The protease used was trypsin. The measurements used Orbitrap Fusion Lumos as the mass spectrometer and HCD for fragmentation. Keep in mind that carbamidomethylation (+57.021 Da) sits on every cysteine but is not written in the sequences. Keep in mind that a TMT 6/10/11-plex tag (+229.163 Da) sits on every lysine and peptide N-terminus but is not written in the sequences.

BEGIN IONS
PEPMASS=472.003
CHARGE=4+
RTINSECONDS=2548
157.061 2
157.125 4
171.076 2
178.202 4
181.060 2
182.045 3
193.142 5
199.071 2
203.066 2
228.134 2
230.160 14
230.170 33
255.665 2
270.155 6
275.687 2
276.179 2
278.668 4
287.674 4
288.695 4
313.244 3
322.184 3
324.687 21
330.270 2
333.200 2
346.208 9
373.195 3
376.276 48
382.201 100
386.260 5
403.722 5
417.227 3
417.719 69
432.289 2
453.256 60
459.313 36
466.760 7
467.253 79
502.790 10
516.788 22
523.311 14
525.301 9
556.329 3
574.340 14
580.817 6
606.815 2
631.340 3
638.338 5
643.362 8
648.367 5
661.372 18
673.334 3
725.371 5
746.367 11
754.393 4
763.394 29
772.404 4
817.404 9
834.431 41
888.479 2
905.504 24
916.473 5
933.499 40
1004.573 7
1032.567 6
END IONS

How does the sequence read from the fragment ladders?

Taking the precursor at m/z 472.003 with its charge of 4+, we get a neutral mass of 1883.983 Da.

y ions: C-terminus first, starting mass water plus a proton (19.018):
y1 376.276: +357.258 = K(+229.16)
y2 523.311: +147.035 = M(+15.99)
y3 638.338: +115.027 = D
y4 725.371: +87.033 = S
Last y ion to MH+: 1159.62 = unidentified residues

The b ions, taken from the N-terminus, build up from a proton (1.007):
b? 648.367: +647.360 = unidentified residues
b? 763.394: +115.027 = D
b? 834.431: +71.037 = A
b? 933.499: +99.068 = V
b? 1032.567: +99.068 = V

Between the cleavages of b 1032.567 and y 725.371, by the precursor mass: 128.06 = Q

Putting the steps together: {647.360}DAVVQSDM[+15.9949]K. This is not a full sequence.

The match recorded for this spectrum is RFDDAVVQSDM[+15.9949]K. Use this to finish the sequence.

- [+229.1629]-RFD: calculated 647.359, observed 647.360
Peptide mass: 1883.982 Da (calculated).

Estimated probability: 99%
Identified fragments:
203.066: internal-SD
228.134: internal-VQ
230.170: whole tag
324.687: b3²⁺
373.195: b4-H2O²⁺
376.276: y1
382.201: b4²⁺
417.719: b5²⁺
459.313: y2-CH4SO
467.253: b6²⁺
516.788: b7²⁺
523.311: y2
574.340: y3-CH4SO
580.817: b8²⁺
631.340: b3-NH3
638.338: y3
648.367: b3
661.372: y4-CH4SO
673.334: b10-NH3²⁺
725.371: y4
746.367: b4-NH3
763.394: b4
817.404: b5-NH3
834.431: b5
905.504: a6
916.473: b6-NH3
933.499: b6
1004.573: a7
1032.567: b7